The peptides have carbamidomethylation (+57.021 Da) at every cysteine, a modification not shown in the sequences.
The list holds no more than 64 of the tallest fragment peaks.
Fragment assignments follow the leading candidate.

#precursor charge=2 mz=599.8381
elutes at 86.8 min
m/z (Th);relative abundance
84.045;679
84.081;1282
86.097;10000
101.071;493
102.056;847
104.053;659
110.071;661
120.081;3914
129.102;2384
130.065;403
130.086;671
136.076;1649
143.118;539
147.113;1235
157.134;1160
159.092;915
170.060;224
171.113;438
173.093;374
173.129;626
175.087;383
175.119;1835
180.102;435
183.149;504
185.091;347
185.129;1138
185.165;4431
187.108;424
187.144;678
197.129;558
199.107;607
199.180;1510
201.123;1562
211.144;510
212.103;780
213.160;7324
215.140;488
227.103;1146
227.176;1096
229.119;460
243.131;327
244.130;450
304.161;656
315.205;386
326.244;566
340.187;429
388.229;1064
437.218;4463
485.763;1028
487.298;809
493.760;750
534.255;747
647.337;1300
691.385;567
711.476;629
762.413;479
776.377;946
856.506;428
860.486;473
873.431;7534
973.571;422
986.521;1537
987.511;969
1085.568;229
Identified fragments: {"86.097": "immonium L/I", "873.431": "y7", "213.160": "b2", "437.218": "y7++", "185.165": "a2", "175.119": "y1", "986.521": "y8", "647.337": "y5", "227.103": "PE internal", "776.377": "y6", "102.056": "immonium E", "493.760": "y8++", "534.255": "y4", "84.045": "immonium E-H2O", "187.144": "LT-CO internal", "304.161": "y2", "199.107": "PE-CO internal", "326.244": "b3", "197.129": "LT-H2O internal", "211.144": "LP internal", "183.149": "LP-CO internal", "215.140": "LT internal", "340.187": "LPE internal", "243.131": "EL internal"}
What it could be:
* LVLPELTEER (high)
Molecular formula: C53H91N13O18 | Mass error: +1.0 ppm | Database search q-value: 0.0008 | Order not shown by the fragments: L1-V2, T7-E8

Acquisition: Proteolysis was carried out with trypsin.